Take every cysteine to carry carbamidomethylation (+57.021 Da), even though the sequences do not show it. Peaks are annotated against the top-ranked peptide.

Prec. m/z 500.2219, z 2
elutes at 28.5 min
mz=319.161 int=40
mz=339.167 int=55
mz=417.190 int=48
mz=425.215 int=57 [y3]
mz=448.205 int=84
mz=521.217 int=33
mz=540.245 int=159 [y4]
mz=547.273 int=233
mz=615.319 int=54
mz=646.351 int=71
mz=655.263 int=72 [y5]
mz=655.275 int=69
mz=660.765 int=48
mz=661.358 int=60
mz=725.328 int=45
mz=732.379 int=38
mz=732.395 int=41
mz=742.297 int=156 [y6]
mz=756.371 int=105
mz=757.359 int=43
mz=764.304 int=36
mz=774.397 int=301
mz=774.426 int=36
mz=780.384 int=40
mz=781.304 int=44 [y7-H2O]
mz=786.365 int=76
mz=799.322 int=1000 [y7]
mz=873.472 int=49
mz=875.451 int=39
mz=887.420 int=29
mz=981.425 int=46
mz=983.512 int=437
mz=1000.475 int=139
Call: SLGSDDSYR
Certainty: 99%
Mods: none
Calculated monoisotopic mass: 998.4305 Da
Precursor error: -1.3 ppm
Bond coverage: 5 of 8
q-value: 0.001
Measured neutral mass: 998.429 Da

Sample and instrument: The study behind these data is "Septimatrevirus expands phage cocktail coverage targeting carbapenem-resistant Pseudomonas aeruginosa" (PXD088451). Septimatrevirus and Pbunavirus phages were isolated and characterized for host range against carbapenem-resistant Pseudomonas aeruginosa, cytotoxicity and cocktail stability. Proteomics was used to characterize a purified phage preparation (virion proteins); a single run is deposited. Proteolysis was carried out with trypsin. Instrument of acquisition: timsTOF HT.